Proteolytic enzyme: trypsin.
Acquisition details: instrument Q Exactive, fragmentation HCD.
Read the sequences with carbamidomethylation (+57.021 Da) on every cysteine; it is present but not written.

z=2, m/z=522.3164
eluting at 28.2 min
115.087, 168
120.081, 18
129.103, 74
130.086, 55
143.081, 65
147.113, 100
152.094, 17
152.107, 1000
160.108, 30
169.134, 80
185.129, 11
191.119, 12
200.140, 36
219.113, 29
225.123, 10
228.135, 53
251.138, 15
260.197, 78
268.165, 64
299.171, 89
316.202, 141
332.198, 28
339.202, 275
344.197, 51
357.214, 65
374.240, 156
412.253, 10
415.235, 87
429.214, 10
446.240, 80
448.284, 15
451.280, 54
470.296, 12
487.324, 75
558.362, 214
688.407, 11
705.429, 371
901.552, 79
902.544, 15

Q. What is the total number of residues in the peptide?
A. The peptide is 9 residues long.

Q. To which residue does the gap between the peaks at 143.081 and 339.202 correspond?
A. With a residue mass of 196.121, lysine (K) with crotonylation matches the gap of 196.121.

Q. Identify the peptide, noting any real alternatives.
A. AAK[Crotonyl]FAINLK
Match confidence: firm
Also possible: none

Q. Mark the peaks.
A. 115.087 a2; 120.081 imm. F; 129.103 y1-H2O; 130.086 y1-NH3; 143.081 b2; 147.113 y1; 185.129 int AI; 191.119 int FA-CO; 200.140 int IN-CO; 219.113 int FA; 228.135 int IN; 260.197 y2; 268.165 int AK[Crotonyl]; 299.171 int AIN; 316.202 int K[Crotonyl]F-CO; 332.198 int FAI; 339.202 b3; 344.197 int K[Crotonyl]F; 357.214 y3-NH3; 374.240 y3; 412.253 int AINL; 415.235 int AK[Crotonyl]F; 446.240 int FAIN; 451.280 y7++; 470.296 y4-NH3; 487.324 y4; 558.362 y5; 688.407 y6-NH3; 705.429 y6; 901.552 y7